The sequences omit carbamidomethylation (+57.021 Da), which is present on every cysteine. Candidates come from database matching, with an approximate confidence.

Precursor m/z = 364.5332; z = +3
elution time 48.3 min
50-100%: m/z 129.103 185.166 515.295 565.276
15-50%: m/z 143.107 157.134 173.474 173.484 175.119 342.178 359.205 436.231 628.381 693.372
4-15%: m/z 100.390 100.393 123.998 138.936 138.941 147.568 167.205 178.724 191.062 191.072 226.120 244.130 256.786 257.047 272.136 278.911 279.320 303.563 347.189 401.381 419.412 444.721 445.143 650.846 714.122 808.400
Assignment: AIVDKEFNR (secure, 99%)
Chemical formula: C48H78N14O15 | Precursor error: +0.6 ppm | Intensity explained: 31% | Bonds covered: 5 of 8 | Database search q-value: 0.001 | From protein: Phosphoenolpyruvate synthase (DVU_1833, Q72B07) | Protein's organism: Nitratidesulfovibrio vulgaris | Precursor neutral mass: 1090.578 Da | Order taken from the database: A1-V3, F7-N8
Assigned peaks:
157.13	a2
175.12	y1
272.14	y2-NH3
347.19	y5++
436.23	y3
565.28	y4
693.37	y5
808.40	y6

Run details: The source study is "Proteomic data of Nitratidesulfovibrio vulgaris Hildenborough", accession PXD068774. Sample source (organism): Nitratidesulfovibrio vulgaris str. Hildenborough. Cell pellets freeze-thaw lysed, deoxycholate, DTT/IAA, in-solution trypsin digestion, BSA spike, C18 ziptip desalting; nanoLC C18 120-min gradient, Orbitrap Fusion positive mode, CID MS2 in ion trap, label-free. Experimental condition: strain: Hildenborough DSM 644; material: whole cell pellet; treatment: no sulfamethoxazole; dose: 0 µM; medium: hydrogen, acetate, sulfate; time: day 31, late stationary phase; extract: tryptic digest of crude extract. The digesting enzyme was trypsin. Acquired on Orbitrap Fusion with HCD.